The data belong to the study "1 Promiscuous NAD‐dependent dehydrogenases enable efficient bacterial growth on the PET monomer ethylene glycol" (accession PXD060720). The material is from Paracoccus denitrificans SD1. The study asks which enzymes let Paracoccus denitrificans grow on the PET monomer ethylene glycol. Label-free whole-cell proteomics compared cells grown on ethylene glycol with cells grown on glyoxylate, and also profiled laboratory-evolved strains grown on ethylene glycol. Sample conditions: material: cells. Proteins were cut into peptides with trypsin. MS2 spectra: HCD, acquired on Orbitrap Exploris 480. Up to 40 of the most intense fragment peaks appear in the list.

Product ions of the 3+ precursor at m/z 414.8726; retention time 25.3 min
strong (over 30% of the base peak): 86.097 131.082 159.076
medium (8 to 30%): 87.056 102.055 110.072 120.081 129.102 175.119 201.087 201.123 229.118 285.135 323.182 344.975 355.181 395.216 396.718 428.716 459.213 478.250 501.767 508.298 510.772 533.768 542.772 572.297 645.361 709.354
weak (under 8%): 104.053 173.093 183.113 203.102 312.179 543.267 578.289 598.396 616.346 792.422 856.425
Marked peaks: immonium L/I (86.10) | immonium E (102.06) | immonium M (104.05) | immonium H (110.07) | immonium F (120.08) | a(2) (131.08) | b(2) (159.08) | internal AE-CO (173.09) | y(1) (175.12) | internal AE (201.09) | internal EV-CO (201.12) | internal EV (229.12) | internal FH (285.14) | y(2) (312.18) | y(5)-CH4SO(2+) (323.18) | y(5)(2+) (355.18) | y(3)-CH4SO (395.22) | y(6)-CH4SO(2+) (396.72) | y(6)(2+) (428.72) | y(3) (459.21) | y(7)(2+) (478.25) | y(4)-CH4SO (508.30) | y(8)-CH4SO(2+) (510.77) | y(8)-H2O(2+) (533.77) | y(8)(2+) (542.77) | y(4) (572.30) | y(9)(2+) (578.29) | y(5)-CH4SO (645.36) | y(5) (709.35) | y(6)-CH4SO (792.42) | y(6) (856.43)
Candidate: SAEVFHLM[Oxidation]HR (99%)
Molecular formula: C54H83N17O15S
Precursor mass error: -1.3 ppm
Backbone bonds with an ion: 9 of 9
Taxon: Paracoccus denitrificans
Precursor neutral mass: 1241.596 Da
Order not fixed by the main ion series: none